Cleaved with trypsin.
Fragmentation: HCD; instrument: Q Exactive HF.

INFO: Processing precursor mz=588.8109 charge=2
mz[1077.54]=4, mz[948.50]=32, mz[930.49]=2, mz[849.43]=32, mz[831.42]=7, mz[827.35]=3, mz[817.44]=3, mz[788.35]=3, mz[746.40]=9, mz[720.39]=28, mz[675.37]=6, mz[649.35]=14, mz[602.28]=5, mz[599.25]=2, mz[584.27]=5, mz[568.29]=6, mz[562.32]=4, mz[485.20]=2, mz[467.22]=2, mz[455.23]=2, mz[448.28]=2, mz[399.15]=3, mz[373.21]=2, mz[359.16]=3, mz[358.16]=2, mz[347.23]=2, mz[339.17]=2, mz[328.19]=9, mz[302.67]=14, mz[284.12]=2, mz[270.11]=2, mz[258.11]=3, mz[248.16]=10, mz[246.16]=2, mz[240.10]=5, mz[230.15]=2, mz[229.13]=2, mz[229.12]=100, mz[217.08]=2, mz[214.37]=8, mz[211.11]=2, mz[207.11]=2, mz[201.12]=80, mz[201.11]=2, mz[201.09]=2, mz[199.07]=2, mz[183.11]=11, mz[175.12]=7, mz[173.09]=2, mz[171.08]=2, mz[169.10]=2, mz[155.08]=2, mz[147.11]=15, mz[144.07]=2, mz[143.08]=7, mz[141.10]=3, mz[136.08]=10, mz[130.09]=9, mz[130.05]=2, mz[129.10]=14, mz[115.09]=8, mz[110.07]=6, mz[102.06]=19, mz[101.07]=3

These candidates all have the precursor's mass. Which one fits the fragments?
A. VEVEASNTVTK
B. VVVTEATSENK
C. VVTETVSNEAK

VEVEASNTVTK, choice A. b and y ion matches: 12 for A, 2 for B and 2 for C.

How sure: 99%
Matched peaks: 102.06 Imm-E, 129.10 y(1)-18, 130.09 y(1)-17, 147.11 y(1), 173.09 int EA-28, 201.09 int EA, 201.12 a(2), 211.11 b(2)-18, 229.12 b(2), 230.15 y(2)-18, 248.16 y(2), 328.19 b(3), 347.23 y(3), 358.16 int EVE, 448.28 y(4), 562.32 y(5), 649.35 y(6), 720.39 y(7), 831.42 y(8)-18, 849.43 y(8), 930.49 y(9)-18, 948.50 y(9), 1077.54 y(10)